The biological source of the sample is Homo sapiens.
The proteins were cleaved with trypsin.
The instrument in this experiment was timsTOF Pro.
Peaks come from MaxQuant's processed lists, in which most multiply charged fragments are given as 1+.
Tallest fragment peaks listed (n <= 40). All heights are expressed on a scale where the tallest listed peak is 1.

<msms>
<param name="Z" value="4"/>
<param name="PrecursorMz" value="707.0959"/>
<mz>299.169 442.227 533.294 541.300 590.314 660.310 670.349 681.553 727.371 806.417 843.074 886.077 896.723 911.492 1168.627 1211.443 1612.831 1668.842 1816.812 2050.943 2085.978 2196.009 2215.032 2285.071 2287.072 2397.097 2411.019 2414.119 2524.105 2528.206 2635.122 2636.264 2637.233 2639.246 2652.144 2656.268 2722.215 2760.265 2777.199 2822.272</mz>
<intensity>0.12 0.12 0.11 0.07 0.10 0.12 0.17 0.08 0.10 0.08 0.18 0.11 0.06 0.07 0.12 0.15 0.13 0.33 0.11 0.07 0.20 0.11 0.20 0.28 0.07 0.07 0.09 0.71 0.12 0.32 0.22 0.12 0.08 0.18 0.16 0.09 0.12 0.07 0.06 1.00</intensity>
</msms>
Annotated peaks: 533.294 y5, 670.349 y6 +H, 911.492 y8 +QI, 806.417 y14++, 2085.978 y17 +C[Carbamidomethyl]QE[Carbamidomethyl], 2285.071 y19 +AQ, 2414.119 y20 +E, 843.074 y21+++ +L, 299.169 b3 +VAQ, 541.300 b5 +LE, 2196.009 y18-H2O, 2397.097 y20-NH3, 2637.233 y22-H2O
Candidates, best first:
* VAQLEAQC[Carbamidomethyl]QE[Carbamidomethyl]PC[Carbamidomethyl]KDTVQIHDITGK - 10%
* VAQLEAQC[Carbamidomethyl]QEPC[Carbamidomethyl]KDTVQIH[Carbamidomethyl]DITGK - 10%
* VAQLEAQC[Carbamidomethyl]QEPC[Carbamidomethyl]K[Carbamidomethyl]DTVQIHDITGK - 10%
* VAQLEAQC[Carbamidomethyl]QEPC[Carbamidomethyl]KD[Carbamidomethyl]TVQIHDITGK - 5%